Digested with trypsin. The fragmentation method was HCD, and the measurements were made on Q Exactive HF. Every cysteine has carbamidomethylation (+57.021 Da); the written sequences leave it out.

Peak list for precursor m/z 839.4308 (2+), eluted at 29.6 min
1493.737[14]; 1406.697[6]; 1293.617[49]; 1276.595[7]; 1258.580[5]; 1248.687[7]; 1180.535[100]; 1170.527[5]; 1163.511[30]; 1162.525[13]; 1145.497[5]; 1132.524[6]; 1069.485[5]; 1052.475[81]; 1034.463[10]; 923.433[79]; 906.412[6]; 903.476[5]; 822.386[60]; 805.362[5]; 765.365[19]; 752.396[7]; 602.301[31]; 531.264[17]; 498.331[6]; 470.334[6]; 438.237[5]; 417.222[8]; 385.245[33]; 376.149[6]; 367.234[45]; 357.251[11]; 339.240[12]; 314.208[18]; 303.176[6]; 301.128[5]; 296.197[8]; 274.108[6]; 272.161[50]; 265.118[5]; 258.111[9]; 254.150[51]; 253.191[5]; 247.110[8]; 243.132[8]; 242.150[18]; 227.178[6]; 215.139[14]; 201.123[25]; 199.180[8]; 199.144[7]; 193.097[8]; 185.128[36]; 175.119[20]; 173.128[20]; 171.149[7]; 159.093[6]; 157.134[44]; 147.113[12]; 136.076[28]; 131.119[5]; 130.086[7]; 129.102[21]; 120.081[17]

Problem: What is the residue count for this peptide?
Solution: Residues: 15.

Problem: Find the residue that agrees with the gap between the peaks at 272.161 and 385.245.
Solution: The spacing comes out at 113.084. That corresponds to leucine or isoleucine (L/I), residue mass 113.084.

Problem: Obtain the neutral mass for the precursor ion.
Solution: Neutral mass: 1676.847 Da; formula: (m/z − 1.00728) × 2.

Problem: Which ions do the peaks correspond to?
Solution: 136.076 [immonium Y], 157.134 [a2+], 173.128 [internal IS-CO], 175.119 [y1+], 185.128 [b2+], 199.180 [internal LL-CO], 201.123 [internal IS], 227.178 [internal LL], 242.150 [internal LQ], 254.150 [b3-H2O+], 258.111 [internal QE], 272.161 [b3+], 296.197 [internal ISL-H2O], 303.176 [y2+], 314.208 [internal ISL], 357.251 [a4+], 367.234 [b4-H2O+], 385.245 [b4+], 417.222 [y3+], 470.334 [a5+], 498.331 [b5+], 531.264 [y4+], 602.301 [y5+], 765.365 [y6+], 805.362 [y7-NH3+], 822.386 [y7+], 906.412 [y8-NH3+], 923.433 [y8+], 1034.463 [y9-H2O+], 1052.475 [y9+], 1162.525 [y10-H2O+], 1163.511 [y10-NH3+], 1180.535 [y10+], 1276.595 [y11-NH3+], 1293.617 [y11+], 1406.697 [y12+], 1493.737 [y13+]

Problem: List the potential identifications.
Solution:
  AISLLQETGYANNQR	near certain

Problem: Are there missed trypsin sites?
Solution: The peptide contains none.

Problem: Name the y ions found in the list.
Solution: y1, y2, y3, y4, y5, y6, y7, y8, y9, y10, y11, y12 and y13.

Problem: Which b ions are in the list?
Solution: b2, b3, b4 and b5.